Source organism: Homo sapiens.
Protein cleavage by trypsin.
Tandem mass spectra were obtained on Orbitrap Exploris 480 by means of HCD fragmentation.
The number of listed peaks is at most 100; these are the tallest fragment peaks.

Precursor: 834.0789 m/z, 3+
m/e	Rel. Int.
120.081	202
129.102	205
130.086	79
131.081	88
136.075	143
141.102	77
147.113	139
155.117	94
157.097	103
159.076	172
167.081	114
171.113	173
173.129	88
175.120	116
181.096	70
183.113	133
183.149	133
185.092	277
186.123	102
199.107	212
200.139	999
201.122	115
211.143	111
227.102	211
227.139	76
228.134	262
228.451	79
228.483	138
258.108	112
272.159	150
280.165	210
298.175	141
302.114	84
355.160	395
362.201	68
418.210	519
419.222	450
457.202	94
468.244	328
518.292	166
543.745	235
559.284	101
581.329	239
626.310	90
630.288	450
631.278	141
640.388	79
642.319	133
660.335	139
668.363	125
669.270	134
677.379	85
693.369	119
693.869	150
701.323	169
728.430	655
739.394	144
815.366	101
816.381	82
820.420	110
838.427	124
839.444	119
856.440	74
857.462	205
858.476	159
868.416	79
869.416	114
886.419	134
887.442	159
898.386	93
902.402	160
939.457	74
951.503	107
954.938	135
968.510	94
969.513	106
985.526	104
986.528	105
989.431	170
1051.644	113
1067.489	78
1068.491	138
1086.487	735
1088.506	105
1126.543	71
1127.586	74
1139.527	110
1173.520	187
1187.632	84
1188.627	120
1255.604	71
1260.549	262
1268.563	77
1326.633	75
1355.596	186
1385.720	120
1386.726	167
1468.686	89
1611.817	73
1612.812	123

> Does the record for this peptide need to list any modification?
No, nothing to report.

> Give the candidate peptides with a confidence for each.
SAIPEQIISSTLSSPSSNAPDPCAK [99%]

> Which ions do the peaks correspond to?
y1 at 147.11; y4 at 418.21; y6 at 630.29; y7 at 701.32; y8 at 815.37; y9 at 902.40; y10 at 989.43; y11 at 1086.49; y11²⁺ at 543.75; y12 at 1173.52; y13 at 1260.55; b2 at 159.08; b3 at 272.16; b6 at 626.31; b7 at 739.39; b11 at 1127.59; y1-H2O at 129.10; y1-NH3 at 130.09; y2-H2O at 200.14; y2-NH3 at 201.12; a2 at 131.08; internal PEQ at 355.16; internal PSSNA at 457.20; internal IPEQ at 468.24; internal PEQII at 581.33
Likely co-fragmented peptide: NIPSIFNTPEPTTTQEPLVGSQK (3+, m/z 833.43): b2 at 228.13; y3 at 362.20; y4 at 419.22; y5 at 518.29; y7 at 728.43; y9 at 985.53; y13 at 1385.72; y15 at 1611.82